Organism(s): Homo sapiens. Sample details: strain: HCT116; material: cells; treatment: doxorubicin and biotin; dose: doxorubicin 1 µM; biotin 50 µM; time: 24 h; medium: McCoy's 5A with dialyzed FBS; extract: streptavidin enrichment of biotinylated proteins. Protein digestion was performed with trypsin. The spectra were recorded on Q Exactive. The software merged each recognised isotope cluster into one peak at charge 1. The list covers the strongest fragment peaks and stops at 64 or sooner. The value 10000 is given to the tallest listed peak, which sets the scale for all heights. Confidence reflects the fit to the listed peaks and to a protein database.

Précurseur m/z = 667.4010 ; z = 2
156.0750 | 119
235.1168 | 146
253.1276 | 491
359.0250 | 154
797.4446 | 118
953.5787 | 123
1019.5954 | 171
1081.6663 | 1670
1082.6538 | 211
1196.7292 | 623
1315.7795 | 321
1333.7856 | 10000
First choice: KVSGHPNIIQLK, 0.60
Measured neutral mass: 1332.787 Da
Fragment ions: 1019.5954 y9+